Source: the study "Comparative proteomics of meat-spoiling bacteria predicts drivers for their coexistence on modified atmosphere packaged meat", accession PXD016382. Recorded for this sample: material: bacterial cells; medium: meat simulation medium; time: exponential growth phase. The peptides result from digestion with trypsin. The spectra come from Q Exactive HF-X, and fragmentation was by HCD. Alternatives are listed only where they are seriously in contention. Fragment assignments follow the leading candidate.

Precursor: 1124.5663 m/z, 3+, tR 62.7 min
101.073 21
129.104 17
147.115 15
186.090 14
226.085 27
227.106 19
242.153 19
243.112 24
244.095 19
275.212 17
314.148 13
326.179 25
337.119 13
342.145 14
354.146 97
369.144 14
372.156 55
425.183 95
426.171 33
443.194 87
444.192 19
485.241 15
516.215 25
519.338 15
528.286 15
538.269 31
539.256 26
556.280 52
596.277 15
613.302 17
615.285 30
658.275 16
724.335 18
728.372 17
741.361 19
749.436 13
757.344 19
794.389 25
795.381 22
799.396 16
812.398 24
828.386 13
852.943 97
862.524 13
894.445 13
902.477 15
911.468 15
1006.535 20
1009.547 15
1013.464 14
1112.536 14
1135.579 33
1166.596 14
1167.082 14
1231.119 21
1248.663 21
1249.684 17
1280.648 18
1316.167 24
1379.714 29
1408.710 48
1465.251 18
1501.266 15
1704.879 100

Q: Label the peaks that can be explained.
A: 101.073 immonium Q, 129.104 y1-H2O, 147.115 y1, 186.090 internal-GQ, 226.085 b2-H2O, 227.106 internal-PE, 242.153 internal-ALG, 243.112 internal-NQ, 244.095 b2, 275.212 y2, 314.148 internal-NQA, 354.146 b3-H2O, 372.156 b3, 425.183 b4-H2O, 426.171 b4-NH3, 443.194 b4, 519.338 y4, 528.286 a5, 538.269 b5-H2O, 539.256 b5-NH3, 556.280 b5, 596.277 b6-NH3, 613.302 b6, 724.335 b7-NH3, 741.361 b7, 749.436 y6, 794.389 b8-H2O, 795.381 b8-NH3, 812.398 b8, 852.943 y14(2+), 894.445 b9-NH3, 902.477 y15(2+), 911.468 b9, 1006.535 y8, 1135.579 y9, 1166.596 y20(2+), 1231.119 y21(2+), 1248.663 y10, 1280.648 y22(2+), 1316.167 y23(2+), 1379.714 y11, 1408.710 y25(2+), 1465.251 y26(2+), 1704.879 y14

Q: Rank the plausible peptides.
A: ENQALGQAVENAEVDVPEVMIEQETEMLKK (confidence 99%)

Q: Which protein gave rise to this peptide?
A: Trigger factor (tig, A0A1D2L5E3, Brochothrix thermosphacta), residues 288 to 317.